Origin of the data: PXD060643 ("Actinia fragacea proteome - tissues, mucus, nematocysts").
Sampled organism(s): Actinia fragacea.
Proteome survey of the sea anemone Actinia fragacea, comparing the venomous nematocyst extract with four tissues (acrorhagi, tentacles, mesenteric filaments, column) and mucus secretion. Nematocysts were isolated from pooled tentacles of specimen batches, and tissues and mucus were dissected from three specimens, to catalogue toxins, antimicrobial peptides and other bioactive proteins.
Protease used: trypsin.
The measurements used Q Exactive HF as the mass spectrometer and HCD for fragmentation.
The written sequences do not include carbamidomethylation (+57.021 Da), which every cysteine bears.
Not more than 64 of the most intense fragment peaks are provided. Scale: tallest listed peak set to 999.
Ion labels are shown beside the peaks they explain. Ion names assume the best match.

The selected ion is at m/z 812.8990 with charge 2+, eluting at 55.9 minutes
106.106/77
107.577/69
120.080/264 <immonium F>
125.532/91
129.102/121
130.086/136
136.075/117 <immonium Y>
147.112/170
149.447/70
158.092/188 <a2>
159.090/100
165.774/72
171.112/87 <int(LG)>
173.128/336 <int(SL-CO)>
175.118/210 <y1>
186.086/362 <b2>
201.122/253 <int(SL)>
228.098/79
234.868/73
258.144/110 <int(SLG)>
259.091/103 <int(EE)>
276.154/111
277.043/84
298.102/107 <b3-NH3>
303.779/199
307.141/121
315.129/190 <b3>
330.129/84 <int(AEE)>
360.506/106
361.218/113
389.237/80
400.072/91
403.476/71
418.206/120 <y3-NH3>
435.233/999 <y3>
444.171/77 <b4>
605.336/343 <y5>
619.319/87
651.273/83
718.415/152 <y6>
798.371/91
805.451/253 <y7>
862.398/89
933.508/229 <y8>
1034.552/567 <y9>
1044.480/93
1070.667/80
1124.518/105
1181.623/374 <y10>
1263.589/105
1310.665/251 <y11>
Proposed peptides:
1. NAEEFTQSLGIPYR - 99%
Modifications: none | Calculated monoisotopic mass: 1623.7893 Da | Error: -3.6 ppm | Backbone bonds with an ion: 10 of 13 | Protein: serine--tRNA ligase (LOC116300296, A0A6P8IA72) | Residues: 344-357 | Observed mass: 1623.783 Da